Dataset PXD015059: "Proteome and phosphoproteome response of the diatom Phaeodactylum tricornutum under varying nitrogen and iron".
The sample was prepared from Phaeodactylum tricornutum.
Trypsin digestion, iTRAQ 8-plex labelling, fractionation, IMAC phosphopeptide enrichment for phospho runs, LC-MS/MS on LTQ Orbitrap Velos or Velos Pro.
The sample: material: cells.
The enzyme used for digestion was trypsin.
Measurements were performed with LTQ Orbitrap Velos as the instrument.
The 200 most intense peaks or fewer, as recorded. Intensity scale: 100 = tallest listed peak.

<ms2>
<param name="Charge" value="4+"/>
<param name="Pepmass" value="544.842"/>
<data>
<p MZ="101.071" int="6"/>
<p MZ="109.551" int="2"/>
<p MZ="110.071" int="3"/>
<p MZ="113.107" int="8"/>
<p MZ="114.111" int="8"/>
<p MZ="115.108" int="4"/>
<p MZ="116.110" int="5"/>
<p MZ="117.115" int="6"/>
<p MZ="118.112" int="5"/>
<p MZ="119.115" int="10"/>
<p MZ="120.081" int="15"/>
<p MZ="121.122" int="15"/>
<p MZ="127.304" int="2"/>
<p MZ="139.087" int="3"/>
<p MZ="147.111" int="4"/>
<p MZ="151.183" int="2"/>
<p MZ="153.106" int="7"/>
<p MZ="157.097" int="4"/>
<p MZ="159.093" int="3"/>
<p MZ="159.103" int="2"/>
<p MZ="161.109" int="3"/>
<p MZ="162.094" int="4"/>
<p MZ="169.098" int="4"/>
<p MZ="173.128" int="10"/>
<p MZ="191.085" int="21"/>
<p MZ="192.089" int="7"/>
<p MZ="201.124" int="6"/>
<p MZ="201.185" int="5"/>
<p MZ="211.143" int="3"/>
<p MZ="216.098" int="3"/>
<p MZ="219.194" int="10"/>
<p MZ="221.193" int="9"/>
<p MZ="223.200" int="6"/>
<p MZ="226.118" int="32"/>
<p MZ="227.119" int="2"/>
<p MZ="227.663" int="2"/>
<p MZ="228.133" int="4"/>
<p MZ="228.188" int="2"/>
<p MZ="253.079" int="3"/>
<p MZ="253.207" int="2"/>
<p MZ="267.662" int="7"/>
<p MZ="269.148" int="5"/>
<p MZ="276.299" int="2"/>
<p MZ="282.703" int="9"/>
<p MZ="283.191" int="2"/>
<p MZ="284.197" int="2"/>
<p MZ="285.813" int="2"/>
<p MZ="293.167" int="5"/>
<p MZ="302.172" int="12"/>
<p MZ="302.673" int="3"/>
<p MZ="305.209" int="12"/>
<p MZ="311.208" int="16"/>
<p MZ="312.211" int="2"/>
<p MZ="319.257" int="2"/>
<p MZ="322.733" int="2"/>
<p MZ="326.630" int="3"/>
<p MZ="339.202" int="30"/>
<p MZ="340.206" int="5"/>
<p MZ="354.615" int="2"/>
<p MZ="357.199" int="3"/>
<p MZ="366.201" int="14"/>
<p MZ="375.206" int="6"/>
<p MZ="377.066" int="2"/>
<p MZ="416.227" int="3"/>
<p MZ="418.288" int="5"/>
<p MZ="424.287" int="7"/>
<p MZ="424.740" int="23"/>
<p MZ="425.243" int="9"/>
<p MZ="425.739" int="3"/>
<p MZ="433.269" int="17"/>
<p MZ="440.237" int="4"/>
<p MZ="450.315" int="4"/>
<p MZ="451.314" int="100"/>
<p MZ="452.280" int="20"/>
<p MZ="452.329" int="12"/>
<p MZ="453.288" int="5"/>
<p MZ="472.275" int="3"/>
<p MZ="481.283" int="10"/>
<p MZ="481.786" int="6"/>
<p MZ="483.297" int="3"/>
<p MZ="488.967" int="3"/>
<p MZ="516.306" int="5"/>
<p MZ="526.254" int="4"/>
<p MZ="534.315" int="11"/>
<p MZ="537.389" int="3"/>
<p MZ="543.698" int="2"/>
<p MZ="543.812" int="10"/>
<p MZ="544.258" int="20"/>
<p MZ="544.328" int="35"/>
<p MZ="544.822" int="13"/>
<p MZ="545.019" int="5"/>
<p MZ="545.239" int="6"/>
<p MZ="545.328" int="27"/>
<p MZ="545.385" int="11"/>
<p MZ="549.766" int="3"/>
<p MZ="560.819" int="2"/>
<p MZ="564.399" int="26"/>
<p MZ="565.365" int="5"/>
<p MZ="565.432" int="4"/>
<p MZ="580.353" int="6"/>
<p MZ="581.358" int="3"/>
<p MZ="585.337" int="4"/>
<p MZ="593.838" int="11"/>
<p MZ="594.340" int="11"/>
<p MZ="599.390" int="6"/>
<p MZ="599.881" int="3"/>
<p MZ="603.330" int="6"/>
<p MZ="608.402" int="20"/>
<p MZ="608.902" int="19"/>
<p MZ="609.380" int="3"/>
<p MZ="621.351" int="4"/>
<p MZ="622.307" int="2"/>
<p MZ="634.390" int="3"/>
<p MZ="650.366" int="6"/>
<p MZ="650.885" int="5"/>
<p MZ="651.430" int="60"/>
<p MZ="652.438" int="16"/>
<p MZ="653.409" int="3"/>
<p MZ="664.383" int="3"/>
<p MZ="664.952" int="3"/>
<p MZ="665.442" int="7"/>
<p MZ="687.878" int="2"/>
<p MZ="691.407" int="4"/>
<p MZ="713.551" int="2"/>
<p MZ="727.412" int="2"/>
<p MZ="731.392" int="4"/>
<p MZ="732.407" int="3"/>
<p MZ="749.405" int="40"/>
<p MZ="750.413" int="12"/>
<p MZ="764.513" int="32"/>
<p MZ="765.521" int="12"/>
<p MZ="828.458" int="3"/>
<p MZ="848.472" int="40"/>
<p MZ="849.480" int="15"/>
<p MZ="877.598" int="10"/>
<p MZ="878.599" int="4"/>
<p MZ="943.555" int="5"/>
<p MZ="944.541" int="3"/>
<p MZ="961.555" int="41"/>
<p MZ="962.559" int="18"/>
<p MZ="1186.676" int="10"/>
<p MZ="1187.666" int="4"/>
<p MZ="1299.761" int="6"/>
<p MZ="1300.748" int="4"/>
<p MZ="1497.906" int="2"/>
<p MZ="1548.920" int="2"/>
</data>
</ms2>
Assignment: (itraq8)-QTSQVLPAGLILSIK(itraq8)
Reliability: 99%
Modifications: an iTRAQ 8-plex tag on the N-terminus and an iTRAQ 8-plex tag on K15 | Formula: C85[13C]14H174N24[15N]2O27 | Theoretical neutral mass: 2175.3452 Da | Intensity explained: 55% | Cleavages seen: 12 of 14
Interpreted peaks: 451.314 y1, 564.399 y2, 282.703 y2(2+), 651.430 y3, 764.513 y4, 877.598 y5, 608.402 y9(2+), 433.269 b1, 534.315 b2, 621.351 b3, 749.405 b4, 848.472 b5, 961.555 b6, 1186.676 b9, 1299.761 b10, 599.390 y9-H2O(2+), 599.881 y9-NH3(2+), 516.306 b2-H2O, 731.392 b4-H2O, 169.098 int PA, 173.128 int LS-CO, 201.124 int LS, 211.143 int LP, 216.098 int SQ, 226.118 int PAG, 228.133 int QV, 284.197 int GLI, 339.202 int LPAG, 565.365 int PAGLIL, 101.071 Imm-Q, 305.209 tag ion, 113.107 tag reporter, 114.111 tag reporter, 115.108 tag reporter, 116.110 tag reporter, 117.115 tag reporter, 118.112 tag reporter, 119.115 tag reporter, 121.122 tag reporter, 227.119 int PAG+i, 340.206 int LPAG+i, 608.902 y9(2+)+i, 652.438 y3+i, 750.413 b4+i, 765.521 y4+i, 849.480 b5+i, 878.599 y5+i, 962.559 b6+i